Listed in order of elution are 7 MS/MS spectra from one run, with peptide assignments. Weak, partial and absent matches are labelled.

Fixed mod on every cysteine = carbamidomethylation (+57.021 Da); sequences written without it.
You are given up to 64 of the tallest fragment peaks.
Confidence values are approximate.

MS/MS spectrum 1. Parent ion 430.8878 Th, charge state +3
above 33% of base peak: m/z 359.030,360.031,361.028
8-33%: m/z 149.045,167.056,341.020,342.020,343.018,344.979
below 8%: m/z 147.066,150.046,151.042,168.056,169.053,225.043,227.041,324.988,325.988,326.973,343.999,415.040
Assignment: unassigned

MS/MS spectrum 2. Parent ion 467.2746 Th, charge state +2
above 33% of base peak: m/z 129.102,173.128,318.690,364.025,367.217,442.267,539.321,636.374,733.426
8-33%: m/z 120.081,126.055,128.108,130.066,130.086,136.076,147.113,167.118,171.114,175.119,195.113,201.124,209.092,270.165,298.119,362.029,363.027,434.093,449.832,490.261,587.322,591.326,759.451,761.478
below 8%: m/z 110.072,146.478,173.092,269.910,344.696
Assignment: VTPPPPPTK 85%; alternatively other 15%
Matched peaks: 129.102 y1-H2O; 130.086 y1-NH3; 147.113 y1; 167.118 int. PP-CO; 173.128 a2; 195.113 int. PP; 201.124 b2; 270.165 y5^2; 318.690 y6^2; 367.217 y7^2; 442.267 y4; 539.321 y5; 587.322 int. PPPPPT; 636.374 y6; 733.426 y7

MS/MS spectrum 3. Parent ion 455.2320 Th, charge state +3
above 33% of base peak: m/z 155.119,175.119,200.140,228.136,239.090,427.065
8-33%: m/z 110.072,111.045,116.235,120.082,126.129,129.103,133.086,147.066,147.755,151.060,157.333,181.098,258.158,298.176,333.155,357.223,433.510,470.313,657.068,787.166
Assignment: unidentified

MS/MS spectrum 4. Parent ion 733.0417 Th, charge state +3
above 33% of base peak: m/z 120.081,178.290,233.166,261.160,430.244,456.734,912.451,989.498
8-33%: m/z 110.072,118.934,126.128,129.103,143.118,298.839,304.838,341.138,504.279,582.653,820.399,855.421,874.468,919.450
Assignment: FIVQAATYGEKDTLETPSAR 90%
Matched peaks: 120.081 immonium F; 233.166 a2; 261.160 b2; 430.244 y4; 855.421 y16^2; 874.468 y8; 919.450 y17^2; 989.498 y9

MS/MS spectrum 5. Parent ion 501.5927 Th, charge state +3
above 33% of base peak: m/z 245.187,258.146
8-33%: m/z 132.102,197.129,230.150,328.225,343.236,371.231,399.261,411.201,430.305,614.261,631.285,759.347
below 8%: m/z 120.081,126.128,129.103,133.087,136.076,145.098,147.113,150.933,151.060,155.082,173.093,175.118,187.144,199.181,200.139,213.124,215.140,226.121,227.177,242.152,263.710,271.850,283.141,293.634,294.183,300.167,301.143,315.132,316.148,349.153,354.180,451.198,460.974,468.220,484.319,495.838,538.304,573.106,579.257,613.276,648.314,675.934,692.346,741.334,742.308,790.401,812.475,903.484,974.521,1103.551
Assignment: LTANEALDHPFFK 90%
Matched peaks: 120.081 immonium F; 129.103 y1-H2O; 147.113 y1; 187.144 a2; 197.129 b2-H2O; 215.140 b2; 294.183 y2; 538.304 y4; 790.401 y6; 903.484 y7; 974.521 y8; 1103.551 y9

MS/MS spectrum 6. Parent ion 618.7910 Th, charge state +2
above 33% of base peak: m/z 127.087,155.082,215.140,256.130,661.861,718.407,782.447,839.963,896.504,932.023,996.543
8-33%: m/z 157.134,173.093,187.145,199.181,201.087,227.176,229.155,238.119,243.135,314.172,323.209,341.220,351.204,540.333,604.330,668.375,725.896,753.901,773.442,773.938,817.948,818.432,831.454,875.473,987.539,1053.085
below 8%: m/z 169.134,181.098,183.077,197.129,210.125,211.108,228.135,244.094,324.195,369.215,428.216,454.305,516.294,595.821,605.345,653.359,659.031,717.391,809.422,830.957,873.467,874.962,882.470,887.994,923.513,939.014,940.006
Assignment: unknown

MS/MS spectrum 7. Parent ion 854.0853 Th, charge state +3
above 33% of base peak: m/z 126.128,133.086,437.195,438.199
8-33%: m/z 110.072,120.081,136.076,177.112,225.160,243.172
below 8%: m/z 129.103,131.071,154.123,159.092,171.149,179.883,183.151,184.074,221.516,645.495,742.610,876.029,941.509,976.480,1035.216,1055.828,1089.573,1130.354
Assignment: no reliable match

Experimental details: Sample: Arabidopsis thaliana. Conditions of this sample: genotype: PRR9:PRR9-GFP transgenic; material: seedlings; treatment: blue light 40 µmol m-2 s-1; time: 5 h blue light from ZT0 (ZT5); medium: MS medium with 3% sucrose; extract: GFP-Trap immunoprecipitation of PRR9-GFP, on-bead trypsin digest. The proteins were cleaved with trypsin. Setup: Orbitrap Fusion Lumos, HCD.